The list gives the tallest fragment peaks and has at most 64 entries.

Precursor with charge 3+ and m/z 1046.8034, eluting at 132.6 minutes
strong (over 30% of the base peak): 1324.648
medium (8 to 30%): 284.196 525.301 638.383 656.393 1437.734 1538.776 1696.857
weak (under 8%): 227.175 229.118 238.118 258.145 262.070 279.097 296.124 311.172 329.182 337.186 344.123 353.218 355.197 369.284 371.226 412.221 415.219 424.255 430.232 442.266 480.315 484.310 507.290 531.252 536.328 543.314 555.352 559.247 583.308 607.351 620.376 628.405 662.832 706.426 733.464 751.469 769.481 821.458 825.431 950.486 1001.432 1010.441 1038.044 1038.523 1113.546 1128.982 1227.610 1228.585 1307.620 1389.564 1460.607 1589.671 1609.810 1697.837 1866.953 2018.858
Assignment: GSDWLGDQDAIHYMTEQAPASVVELENY, probability 0.60
Neutral mass: 3137.388 Da
Assigned peaks:
mz,ion
296.124,y2
2018.858,b18
559.247,b5
279.097,y2-NH3
1128.982,b21-NH3++
1589.671,b14
531.252,a5
1001.432,b18-NH3++

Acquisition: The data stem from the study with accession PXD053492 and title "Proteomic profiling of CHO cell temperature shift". The origin of the sample is Cricetulus griseus. The sample: strain: CHO-K1 (monoclonal antibody producing); material: cells; medium: SFM-II; treatment: temperature shift to 31 °C. Digestion was done with trypsin. Fragment spectra were generated by HCD and measured on Orbitrap Eclipse.